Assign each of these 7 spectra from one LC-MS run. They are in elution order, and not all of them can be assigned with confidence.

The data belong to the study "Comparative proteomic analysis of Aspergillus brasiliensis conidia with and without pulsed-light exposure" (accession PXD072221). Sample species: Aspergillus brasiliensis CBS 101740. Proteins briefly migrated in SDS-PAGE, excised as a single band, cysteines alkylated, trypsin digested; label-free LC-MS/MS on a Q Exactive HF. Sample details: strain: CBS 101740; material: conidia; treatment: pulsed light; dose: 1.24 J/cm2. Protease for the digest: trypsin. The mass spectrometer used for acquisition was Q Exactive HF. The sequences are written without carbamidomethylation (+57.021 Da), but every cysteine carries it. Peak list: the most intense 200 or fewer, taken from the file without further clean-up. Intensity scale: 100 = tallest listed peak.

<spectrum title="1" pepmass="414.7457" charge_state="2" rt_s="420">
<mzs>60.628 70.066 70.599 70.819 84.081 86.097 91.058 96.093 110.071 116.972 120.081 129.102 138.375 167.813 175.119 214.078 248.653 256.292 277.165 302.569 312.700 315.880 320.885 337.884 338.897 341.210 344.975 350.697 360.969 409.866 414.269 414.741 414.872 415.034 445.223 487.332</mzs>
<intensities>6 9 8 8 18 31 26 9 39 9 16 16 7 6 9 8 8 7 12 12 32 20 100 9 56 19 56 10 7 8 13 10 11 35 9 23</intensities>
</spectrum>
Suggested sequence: no confident match
Observed mass: 827.477 Da

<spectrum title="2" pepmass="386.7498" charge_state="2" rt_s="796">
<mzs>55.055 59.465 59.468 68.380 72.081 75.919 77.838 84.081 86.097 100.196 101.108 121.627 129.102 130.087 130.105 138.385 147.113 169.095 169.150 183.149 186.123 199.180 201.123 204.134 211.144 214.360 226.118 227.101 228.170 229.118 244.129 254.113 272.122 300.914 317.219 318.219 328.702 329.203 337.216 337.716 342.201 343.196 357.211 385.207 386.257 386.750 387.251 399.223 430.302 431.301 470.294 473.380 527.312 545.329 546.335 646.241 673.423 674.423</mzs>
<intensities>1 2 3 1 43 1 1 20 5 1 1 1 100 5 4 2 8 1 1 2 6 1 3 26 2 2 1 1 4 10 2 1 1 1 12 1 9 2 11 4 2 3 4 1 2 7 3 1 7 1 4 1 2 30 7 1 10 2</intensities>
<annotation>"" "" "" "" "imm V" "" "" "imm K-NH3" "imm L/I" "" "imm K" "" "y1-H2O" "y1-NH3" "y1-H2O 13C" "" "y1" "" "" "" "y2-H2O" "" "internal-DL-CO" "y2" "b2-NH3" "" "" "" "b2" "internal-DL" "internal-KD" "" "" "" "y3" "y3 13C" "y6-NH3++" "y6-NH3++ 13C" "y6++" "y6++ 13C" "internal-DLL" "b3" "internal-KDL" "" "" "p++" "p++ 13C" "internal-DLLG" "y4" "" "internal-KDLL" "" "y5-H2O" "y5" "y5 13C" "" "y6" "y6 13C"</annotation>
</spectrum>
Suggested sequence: VKDLLGK
P(correct): 0.95
Mods: none
Mass error: -0.5 ppm
Organism: Aspergillus brasiliensis
Observed mass: 771.485 Da

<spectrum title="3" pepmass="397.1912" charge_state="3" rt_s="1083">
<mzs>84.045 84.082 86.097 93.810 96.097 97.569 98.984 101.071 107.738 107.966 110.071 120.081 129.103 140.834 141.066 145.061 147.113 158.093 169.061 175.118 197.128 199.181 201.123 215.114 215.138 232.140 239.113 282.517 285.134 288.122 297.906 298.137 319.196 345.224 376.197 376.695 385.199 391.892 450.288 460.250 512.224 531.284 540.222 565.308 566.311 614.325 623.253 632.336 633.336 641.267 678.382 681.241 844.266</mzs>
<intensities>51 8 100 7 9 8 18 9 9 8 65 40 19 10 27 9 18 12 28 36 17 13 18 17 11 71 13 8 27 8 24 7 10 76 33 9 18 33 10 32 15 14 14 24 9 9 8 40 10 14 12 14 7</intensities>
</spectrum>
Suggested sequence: no reliable match
Observed mass: 1188.552 Da

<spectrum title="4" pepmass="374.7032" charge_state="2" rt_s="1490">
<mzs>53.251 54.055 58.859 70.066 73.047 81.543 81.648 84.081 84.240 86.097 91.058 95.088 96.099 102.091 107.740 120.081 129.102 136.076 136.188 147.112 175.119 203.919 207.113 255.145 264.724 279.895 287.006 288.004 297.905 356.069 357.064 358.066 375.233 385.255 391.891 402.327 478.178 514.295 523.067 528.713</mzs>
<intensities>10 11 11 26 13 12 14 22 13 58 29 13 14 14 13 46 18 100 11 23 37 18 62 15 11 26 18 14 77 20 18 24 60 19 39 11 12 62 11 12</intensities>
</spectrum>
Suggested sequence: not identified
Observed mass: 747.392 Da

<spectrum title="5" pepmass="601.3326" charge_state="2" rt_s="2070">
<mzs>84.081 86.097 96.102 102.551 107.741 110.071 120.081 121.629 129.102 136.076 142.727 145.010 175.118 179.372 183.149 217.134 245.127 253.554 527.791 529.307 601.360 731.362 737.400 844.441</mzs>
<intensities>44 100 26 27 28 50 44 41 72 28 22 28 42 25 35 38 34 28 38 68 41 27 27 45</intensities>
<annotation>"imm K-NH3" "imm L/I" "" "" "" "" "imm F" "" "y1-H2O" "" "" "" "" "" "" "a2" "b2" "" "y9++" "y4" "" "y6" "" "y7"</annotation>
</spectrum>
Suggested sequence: FPIISDPERK
P(correct): 0.95
Mods: none
Mass error: +0.3 ppm
Organism: Aspergillus brasiliensis
Observed mass: 1200.651 Da

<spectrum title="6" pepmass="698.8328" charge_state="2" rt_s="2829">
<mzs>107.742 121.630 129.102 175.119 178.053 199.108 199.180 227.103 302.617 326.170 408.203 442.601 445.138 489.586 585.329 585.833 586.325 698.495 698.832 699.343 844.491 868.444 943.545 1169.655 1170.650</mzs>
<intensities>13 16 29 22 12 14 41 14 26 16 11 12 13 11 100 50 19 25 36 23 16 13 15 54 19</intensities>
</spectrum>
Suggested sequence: unidentified
Observed mass: 1395.651 Da

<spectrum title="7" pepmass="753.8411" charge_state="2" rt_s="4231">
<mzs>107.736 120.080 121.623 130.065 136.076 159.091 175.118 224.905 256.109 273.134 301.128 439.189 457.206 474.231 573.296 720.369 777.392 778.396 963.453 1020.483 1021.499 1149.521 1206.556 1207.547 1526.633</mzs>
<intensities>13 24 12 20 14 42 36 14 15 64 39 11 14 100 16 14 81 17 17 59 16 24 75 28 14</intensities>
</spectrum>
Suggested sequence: unknown
Observed mass: 1505.668 Da